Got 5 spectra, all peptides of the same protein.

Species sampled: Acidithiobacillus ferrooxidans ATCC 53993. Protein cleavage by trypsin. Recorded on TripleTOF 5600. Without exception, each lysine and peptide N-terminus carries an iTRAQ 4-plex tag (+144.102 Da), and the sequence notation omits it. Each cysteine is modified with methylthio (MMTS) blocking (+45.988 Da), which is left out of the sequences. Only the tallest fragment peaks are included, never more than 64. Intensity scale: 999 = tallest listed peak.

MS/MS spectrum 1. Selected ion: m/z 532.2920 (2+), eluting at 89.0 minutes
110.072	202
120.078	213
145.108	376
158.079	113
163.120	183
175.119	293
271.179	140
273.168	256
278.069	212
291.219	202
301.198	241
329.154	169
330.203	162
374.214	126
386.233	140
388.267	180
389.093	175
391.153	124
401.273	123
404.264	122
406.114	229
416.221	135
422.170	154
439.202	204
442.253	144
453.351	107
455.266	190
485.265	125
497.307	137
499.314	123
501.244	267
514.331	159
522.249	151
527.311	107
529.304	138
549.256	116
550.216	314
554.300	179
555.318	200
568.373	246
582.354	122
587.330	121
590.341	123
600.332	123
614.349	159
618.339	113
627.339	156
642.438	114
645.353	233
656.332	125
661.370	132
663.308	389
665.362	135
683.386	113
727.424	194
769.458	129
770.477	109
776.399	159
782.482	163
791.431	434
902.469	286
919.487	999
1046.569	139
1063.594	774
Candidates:
* QCQLLLR	99%
Peak labels: 175.119 = y1, 271.179 = y2-NH3, 273.168 = b1, 422.170 = b2, 550.216 = b3, 642.438 = y5, 663.308 = b4, 776.399 = b5, 791.431 = y6, 1063.594 = p

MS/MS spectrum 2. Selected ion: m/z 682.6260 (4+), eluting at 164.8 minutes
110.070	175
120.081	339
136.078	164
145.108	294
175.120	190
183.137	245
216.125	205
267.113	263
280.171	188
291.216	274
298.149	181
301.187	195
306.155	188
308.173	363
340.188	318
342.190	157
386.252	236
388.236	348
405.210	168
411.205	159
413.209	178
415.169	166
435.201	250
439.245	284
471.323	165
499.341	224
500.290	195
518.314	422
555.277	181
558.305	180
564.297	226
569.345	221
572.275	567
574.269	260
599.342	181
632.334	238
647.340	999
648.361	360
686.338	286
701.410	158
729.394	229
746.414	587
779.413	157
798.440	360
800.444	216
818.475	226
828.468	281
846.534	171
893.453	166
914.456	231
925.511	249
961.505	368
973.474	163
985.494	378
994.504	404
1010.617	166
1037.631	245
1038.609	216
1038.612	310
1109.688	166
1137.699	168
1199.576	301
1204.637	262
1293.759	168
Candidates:
* REGIEVPLVVGVMPITNFEQISR	99%
Peak labels: 120.081 = immonium F, 175.120 = y1, 569.345 = b9^2, 632.334 = y5, 701.410 = a5, 729.394 = b5, 779.413 = y6, 828.468 = b6, 893.453 = y7, 925.511 = b7, 994.504 = y8, 1010.617 = a8, 1038.609 = b8, 1204.637 = y10, 1293.759 = b11

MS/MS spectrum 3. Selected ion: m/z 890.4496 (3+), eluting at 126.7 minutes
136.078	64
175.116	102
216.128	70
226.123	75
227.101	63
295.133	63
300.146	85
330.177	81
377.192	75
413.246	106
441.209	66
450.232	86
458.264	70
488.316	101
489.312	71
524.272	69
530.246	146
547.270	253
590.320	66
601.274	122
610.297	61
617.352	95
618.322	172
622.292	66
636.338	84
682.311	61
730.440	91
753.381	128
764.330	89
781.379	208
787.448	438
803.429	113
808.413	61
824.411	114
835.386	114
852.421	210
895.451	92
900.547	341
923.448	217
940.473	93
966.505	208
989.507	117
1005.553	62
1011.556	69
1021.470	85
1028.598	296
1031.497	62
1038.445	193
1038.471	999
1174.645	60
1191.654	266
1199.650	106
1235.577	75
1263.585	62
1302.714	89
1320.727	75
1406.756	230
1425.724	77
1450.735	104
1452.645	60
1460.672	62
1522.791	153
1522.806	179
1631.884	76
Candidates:
* RMDAYAADPQSQYQLGIELLSR	99%
Peak labels: 136.078 = immonium Y, 175.116 = y1, 441.209 = int PQSQ, 488.316 = y4, 530.246 = b3-NH3, 547.270 = b3, 590.320 = a4, 601.274 = b4-NH3, 617.352 = y5, 618.322 = b4, 730.440 = y6, 753.381 = a5, 781.379 = b5, 787.448 = y7, 824.411 = a6, 835.386 = b6-NH3, 852.421 = b6, 895.451 = a7, 900.547 = y8, 923.448 = b7, 1021.470 = b8-NH3, 1028.598 = y9, 1038.471 = b8, 1174.645 = y10-NH3, 1191.654 = y10, 1263.585 = b10, 1302.714 = y11-NH3, 1406.756 = y12, 1460.672 = b12-H2O, 1631.884 = y14

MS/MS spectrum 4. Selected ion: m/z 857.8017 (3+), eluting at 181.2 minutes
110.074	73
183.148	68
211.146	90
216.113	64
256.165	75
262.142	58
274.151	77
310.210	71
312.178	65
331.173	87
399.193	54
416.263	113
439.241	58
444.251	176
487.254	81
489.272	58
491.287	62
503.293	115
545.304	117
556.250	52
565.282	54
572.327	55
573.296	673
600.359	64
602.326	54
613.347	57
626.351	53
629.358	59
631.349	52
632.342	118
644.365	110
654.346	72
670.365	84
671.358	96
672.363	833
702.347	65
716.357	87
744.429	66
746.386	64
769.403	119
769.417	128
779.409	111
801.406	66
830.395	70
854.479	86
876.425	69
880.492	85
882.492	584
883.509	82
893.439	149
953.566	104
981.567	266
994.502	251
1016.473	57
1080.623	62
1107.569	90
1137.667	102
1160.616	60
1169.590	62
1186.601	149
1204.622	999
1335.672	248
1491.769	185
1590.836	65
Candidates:
* EGIEVPLVVGVMPITNFEQISR	99%
Peak labels: 256.165 = int VVG, 274.151 = b1, 310.210 = int VPL, 331.173 = b2, 416.263 = a3, 444.251 = b3, 503.293 = y4, 545.304 = a4, 573.296 = b4, 632.342 = y5, 654.346 = b5-H2O, 672.363 = b5, 702.347 = int PITNFE, 746.386 = y13^2, 769.417 = b6, 779.409 = y6, 876.425 = y7-NH3, 882.492 = b7, 893.439 = y7, 981.567 = b8, 994.502 = y8, 1080.623 = b9, 1107.569 = y9, 1137.667 = b10, 1186.601 = y10-H2O, 1204.622 = y10, 1335.672 = y11, 1491.769 = y13, 1590.836 = y14

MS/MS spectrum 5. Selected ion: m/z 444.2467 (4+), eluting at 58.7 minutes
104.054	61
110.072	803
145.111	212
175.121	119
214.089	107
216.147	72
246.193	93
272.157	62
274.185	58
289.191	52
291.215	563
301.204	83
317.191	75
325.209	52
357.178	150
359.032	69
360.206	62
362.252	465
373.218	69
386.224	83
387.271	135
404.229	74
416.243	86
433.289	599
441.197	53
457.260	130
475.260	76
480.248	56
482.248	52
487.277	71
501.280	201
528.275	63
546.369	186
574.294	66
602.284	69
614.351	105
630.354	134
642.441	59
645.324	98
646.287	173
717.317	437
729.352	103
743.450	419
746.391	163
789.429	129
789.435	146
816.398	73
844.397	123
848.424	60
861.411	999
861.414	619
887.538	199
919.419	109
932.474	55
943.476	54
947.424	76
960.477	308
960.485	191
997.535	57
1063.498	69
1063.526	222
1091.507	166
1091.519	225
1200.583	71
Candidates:
* ATSARDDVMHLAAK	99%
Peak labels: 104.054 = immonium M, 110.072 = immonium H, 216.147 = b1, 272.157 = y6^3, 274.185 = y1-NH3, 291.215 = y1, 317.191 = b2, 362.252 = y2, 404.229 = b3, 433.289 = y3, 457.260 = b4-H2O, 475.260 = b4, 546.369 = y4, 729.352 = b6-NH3, 746.391 = b6, 844.397 = b7-NH3, 861.414 = b7, 943.476 = b8-NH3, 960.485 = b8, 1063.526 = a9, 1091.519 = b9

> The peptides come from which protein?
Methylenetetrahydrofolate reductase (metF, A0A2W1KJ38).

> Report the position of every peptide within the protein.
ATSARDDVMHLAAK (139-152), REGIEVPLVVGVMPITNFEQISR (180-202), EGIEVPLVVGVMPITNFEQISR (181-202), RMDAYAADPQSQYQLGIELLSR (218-239), QCQLLLR (240-246).

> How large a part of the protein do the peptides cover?
66 of 272 residues (24%).